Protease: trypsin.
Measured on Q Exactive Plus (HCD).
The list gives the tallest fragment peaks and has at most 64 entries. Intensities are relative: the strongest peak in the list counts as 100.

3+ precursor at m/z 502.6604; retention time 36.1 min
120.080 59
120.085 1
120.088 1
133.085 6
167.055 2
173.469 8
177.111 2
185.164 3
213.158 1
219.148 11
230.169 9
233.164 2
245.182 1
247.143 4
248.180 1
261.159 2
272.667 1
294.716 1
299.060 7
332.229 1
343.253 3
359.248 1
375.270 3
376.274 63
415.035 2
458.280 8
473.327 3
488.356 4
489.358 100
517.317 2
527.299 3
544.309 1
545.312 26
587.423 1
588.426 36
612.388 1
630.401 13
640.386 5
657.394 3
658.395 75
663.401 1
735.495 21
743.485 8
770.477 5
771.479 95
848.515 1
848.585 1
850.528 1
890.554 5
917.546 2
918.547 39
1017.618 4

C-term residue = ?
Lysine (K)

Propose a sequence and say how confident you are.
  [+229.1629]-LDSLLFVLK[+229.1629] | 99%

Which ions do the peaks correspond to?
120.080 (Imm-F), 185.164 (int(VL-CO)), 213.158 (int(VL)), 219.148 (int(FV-CO)), 230.169 (cleaved tag), 233.164 (int(LF-CO)), 245.182 (y2 2+), 247.143 (int(FV)), 261.159 (int(LF)), 294.716 (y3 2+), 343.253 (b1), 359.248 (y1-NH3), 376.274 (y1), 458.280 (b2), 489.358 (y2), 517.317 (a3), 527.299 (b3-H2O), 545.312 (b3), 588.426 (y3), 630.401 (a4), 640.386 (b4-H2O), 658.395 (b4), 735.495 (y4), 743.485 (a5), 771.479 (b5), 848.585 (y5), 890.554 (a6), 918.547 (b6), 1017.618 (b7)

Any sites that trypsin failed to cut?
There are none.

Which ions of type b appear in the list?
b1, b2, b3, b4, b5, b6 and b7.